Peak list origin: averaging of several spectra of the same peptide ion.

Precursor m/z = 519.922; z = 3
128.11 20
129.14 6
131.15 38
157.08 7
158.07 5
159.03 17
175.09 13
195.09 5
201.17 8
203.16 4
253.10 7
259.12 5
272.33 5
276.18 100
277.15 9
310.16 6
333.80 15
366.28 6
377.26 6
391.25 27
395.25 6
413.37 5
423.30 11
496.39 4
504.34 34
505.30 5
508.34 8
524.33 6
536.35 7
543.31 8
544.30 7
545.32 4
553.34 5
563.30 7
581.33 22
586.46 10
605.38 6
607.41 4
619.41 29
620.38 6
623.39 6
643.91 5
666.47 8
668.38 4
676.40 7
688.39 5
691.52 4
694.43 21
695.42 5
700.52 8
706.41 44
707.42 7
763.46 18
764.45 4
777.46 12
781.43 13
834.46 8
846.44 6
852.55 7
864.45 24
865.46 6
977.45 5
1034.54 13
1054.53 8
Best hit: SALDHGISASDLDTR
Reliability: 0.99
Modifications: none
Calculated monoisotopic mass: 1556.7431 Da
Bonds covered: 13 of 14
Peak labels: 175.09: y1 | 276.18: y2 | 391.25: y3 | 504.34: y4 | 619.41: y5 | 310.16: y5(2+) | 706.41: y6 | 777.46: y7 | 864.45: y8 | 977.45: y9 | 1034.54: y10 | 586.46: y11(2+) | 643.91: y12(2+) | 700.52: y13(2+) | 159.03: b2 | 272.33: b3 | 524.33: b5 | 581.33: b6 | 694.43: b7 | 781.43: b8 | 852.55: b9 | 1054.53: b11 | 688.39: y6-18 | 846.44: y8-18 | 563.30: b6-18 | 676.40: b7-18 | 763.46: b8-18 | 834.46: b9-18 | 131.15: a2 | 553.34: a6 | 505.30: y4 13C | 620.38: y5 13C | 695.42: b7 13C | 707.42: y6 13C | 764.45: b8-18 13C | 865.46: y8 13C

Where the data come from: Material from Zea mays was analysed. The data were collected using HCD fragmentation. Fragment m/z values are accurate only to about 0.5.